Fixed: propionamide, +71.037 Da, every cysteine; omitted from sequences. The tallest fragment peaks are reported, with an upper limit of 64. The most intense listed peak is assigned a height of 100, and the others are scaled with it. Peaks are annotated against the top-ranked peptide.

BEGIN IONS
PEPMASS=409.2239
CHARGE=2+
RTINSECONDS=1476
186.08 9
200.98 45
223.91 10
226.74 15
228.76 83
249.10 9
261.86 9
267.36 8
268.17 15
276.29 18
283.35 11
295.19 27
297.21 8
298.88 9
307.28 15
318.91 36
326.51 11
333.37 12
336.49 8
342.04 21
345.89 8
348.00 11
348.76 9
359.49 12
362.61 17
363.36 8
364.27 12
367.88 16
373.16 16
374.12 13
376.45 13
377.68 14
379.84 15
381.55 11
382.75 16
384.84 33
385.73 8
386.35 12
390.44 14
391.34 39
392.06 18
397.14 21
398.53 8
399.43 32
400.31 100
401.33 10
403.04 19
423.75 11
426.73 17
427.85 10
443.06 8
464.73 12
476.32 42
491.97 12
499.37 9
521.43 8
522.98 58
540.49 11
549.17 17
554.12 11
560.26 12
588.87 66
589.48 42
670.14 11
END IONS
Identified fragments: a2 at 200.98; y2 at 276.29; b3 at 342.04; p-H2O 2+ at 400.31; y4 at 476.32; y5 at 589.48
Top candidate: DIIAETR - likely

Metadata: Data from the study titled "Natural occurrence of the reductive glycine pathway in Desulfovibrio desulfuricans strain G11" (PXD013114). This one is from Desulfovibrio falkowii. The sample: strain: G11 (DSM 7057); material: cells; medium: heterotrophic (acetate/H2/CO2/sulphate); time: late exponential phase. The peptides result from digestion with trypsin. Peptides were fragmented with CID and the spectra were recorded on LTQ Orbitrap. MS2 resolution: low (0.5 m/z tolerance).